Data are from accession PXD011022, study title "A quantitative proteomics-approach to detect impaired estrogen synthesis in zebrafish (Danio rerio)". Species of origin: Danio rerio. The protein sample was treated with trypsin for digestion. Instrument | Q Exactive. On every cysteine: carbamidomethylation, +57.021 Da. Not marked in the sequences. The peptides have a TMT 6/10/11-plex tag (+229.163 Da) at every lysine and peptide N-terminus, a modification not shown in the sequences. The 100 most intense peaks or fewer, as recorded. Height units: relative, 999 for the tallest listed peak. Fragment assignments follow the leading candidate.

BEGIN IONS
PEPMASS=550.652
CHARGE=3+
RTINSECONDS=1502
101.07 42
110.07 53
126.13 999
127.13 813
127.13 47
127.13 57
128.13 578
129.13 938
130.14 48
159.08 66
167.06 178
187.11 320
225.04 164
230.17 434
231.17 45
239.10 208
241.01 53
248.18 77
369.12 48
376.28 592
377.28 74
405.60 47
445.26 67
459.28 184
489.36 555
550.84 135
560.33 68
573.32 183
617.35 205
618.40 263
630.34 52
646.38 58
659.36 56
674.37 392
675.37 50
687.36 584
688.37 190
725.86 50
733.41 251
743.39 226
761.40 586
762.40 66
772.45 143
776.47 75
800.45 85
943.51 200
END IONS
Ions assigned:
y1 +K: 376.28
y2 +L: 489.36
y3 +E: 618.40
y5 +SA: 776.47
b2 +TQ: 459.28
b3 +T: 560.33
b4 +G: 617.35
b5 +G: 674.37
b6 +S: 761.40
b6-H2O: 743.39
b8-H2O: 943.51
a5: 646.38
a6: 733.41
internal TG: 159.08
imm. Q: 101.07
intact tag: 230.17
tag reporter: 126.13
tag reporter: 127.13
tag reporter: 127.13
tag reporter: 127.13
tag reporter: 128.13
tag reporter: 129.13
tag reporter: 130.14
intact tag M+1: 231.17
y1 M+1: 377.28
b5 M+1: 675.37
b6 M+1: 762.40
Peptide call: TQTGGSLSAELK
Confidence: secure, 99%
Formula: C65[13C]8H126N16[15N]2O24
Intensity explained: 75%
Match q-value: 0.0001
Protein match: pancreatic elastase (cela1.3, A0A8M9PRR3)
Protein positions: 179-190